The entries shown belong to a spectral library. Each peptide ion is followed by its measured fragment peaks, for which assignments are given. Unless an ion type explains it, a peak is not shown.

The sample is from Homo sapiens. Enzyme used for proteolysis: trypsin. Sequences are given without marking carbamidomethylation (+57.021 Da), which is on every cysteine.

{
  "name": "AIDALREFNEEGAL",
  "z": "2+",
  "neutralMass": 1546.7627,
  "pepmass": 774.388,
  "mz": [120.081,129.066,132.102,157.134,185.128,187.071,201.124,203.139,216.097,229.119,241.082,244.093,258.108,259.094,260.161,262.119,298.104,300.155,316.115,371.191,430.157,580.289,640.381,664.813,769.413,916.489,1030.531,1046.475,1064.505,1159.576,1160.565,1288.620,1345.630,1416.666],
  "I": [46,17,56,100,47,13,8,23,7,11,7,16,9,11,11,11,9,41,9,21,9,13,19,7,15,29,30,10,11,29,16,25,31,10],
  "ion": ["immonium F","internal GA","y1","a2","b2","internal DA","internal ID-28","y2","internal NE-28","internal ID","internal EE-18","internal NE","internal EGA","internal EE","y3","internal FN","internal EEG-18","b3","internal EEG","b4","internal NEEG","b10(2+)","b6","b12-17(2+)","b7","b8","b9","y9-18","y9","b10","y10-17","b11","b12","b13"]
}
P(correct): 99%

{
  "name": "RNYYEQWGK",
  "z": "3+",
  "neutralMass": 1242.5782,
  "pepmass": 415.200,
  "mz": [101.072,102.055,129.102,130.086,136.076,147.113,159.092,186.123,187.108,204.134,240.098,243.157,254.125,258.109,271.151,299.140,373.188,390.213,406.219,417.188,434.214,500.260,501.246,518.271,569.282,580.250,597.278,629.303,647.315,698.329,726.321,810.378,854.381],
  "I": [3,12,14,3,100,6,10,4,1,14,2,1,2,3,18,2,1,14,24,1,48,5,11,5,8,1,15,8,9,1,5,1,1],
  "ion": ["immonium Q","immonium E","y1-18","y1-17","immonium Y","y1","immonium W","y2-18","y2-17","y2","internal EQ-18","a2","b2-17","internal EQ","b2","b4(2+)","y3-17","y3","a3","b3-17","b3","y4-18","y4-17","y4","a4","b4-17","b4","y5-18","y5","a5","b5","y6","b6"]
}
P(correct): 99%

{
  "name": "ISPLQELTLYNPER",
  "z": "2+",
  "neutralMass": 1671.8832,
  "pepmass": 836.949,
  "mz": [136.076,173.128,175.119,183.149,201.124,211.144,242.148,258.109,280.166,298.176,339.202,371.192,383.267,384.185,401.214,411.260,426.236,468.245,498.231,515.258,539.317,581.326,622.812,668.355,678.320,682.377,727.890,728.378,736.889,780.401,791.403,892.451,1005.537,1134.581,1245.602,1262.637,1472.772],
  "I": [23,13,32,62,12,47,9,13,25,13,59,12,8,7,42,8,10,39,8,48,6,17,16,12,63,8,10,12,31,7,47,100,67,61,19,64,16],
  "ion": ["immonium Y","a2","y1","internal PL-28","b2","internal PL","internal LQ","internal QE","b3-18","b3","internal PLQ","internal LQE","a4","y3-17","y3","b4","internal SPLQ","internal PLQE","y4-17","y4","b5","internal PLQEL","y10-18(2+)","b6","y5","internal PLQELT","y12-18(2+)","y12-17(2+)","y12(2+)","y13(2+)","y6","y7","y8","y9","y10-17","y10","y12"]
}
P(correct): 99%

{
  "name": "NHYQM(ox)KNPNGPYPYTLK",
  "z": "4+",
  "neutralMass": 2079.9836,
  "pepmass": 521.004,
  "mz": [147.113,235.083,252.109,260.198,311.185,361.245,362.172,400.848,441.240,466.700,543.230,592.247,600.759,621.360,784.421],
  "I": [29,12,35,11,27,15,20,11,10,10,10,42,23,100,8],
  "ion": ["y1","b2-17","b2","y2","y5(2+)","y3","internal PYT","b10(3+)","y7(2+)","b7(2+)","b4","b10-17(2+)","b10(2+)","y5","y6"]
}
P(correct): 98%